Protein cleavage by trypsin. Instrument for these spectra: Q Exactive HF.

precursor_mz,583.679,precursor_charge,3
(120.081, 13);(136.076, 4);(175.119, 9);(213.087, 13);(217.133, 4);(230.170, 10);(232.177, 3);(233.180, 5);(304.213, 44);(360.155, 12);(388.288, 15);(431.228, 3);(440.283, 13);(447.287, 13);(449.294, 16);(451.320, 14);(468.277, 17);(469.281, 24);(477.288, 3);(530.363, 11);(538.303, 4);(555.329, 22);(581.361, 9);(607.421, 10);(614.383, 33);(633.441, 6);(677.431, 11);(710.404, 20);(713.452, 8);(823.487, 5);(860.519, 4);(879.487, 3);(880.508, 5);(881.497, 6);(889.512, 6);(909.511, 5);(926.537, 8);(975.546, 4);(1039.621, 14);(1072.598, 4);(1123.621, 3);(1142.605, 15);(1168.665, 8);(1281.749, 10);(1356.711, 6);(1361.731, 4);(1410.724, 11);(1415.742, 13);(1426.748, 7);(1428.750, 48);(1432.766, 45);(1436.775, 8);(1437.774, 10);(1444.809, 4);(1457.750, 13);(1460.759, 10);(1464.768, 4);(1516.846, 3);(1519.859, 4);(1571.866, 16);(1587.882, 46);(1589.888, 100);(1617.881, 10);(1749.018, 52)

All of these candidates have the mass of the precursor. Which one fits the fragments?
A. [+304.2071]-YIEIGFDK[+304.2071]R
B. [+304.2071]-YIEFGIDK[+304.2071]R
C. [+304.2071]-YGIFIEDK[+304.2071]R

Result: A, [+304.2071]-YIEIGFDK[+304.2071]R. Matched b and y fragment ions: 13 for A, 10 for B and 6 for C.

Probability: 99%
Labelled peaks:
1749.018,p
304.213,y2 2+
710.404,b3
468.277,b1
1142.605,b7
1039.621,y6
120.081,imm(F)
440.283,a1
1281.749,y8
607.421,y2
581.361,b2
175.119,y1
926.537,y5
1168.665,y7
823.487,b4
909.511,y5-NH3
880.508,b5
136.076,imm(Y)